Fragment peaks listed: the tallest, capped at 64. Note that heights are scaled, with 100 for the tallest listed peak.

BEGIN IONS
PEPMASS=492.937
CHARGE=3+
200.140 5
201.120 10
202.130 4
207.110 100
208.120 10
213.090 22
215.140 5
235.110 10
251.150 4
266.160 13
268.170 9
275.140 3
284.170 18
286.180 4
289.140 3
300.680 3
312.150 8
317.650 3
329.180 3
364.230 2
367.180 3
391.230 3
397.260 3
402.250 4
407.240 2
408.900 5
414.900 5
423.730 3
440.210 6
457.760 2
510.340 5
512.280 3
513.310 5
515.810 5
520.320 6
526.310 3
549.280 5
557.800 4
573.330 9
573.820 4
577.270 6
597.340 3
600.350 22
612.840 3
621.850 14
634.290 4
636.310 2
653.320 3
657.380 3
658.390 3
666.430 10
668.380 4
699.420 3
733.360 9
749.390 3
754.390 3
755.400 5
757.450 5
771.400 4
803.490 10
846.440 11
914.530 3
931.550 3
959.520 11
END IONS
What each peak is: 284.170 [y2] | 397.260 [y3] | 510.340 [y4] | 666.430 [y6] | 803.490 [y7] | 402.250 [y7^2] | 931.550 [y8] | 515.810 [y9^2] | 573.330 [y10^2] | 621.850 [y11^2] | 235.110 [b2] | 266.160 [y2-H2O] | 914.530 [y8-NH3] | 457.760 [y8-NH3^2] | 612.840 [y11-H2O^2] | 207.110 [a2] | 251.150 [internal IH] | 407.240 [internal HGVL] | 577.270 [internal PDVQH]
Peptide candidates:
* SFPDVQHGVLIHK: 0.99
PTMs: none; Chemical formula: C68H105N19O18; Calculated monoisotopic mass: 1475.7885 Da; Share of listed intensity explained: 47%; Bonds covered: 9 of 12; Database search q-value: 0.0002; Species: Rattus norvegicus

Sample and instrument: This sample is of Rattus norvegicus origin. Digestion protease: trypsin. Instrument | Q Exactive HF-X.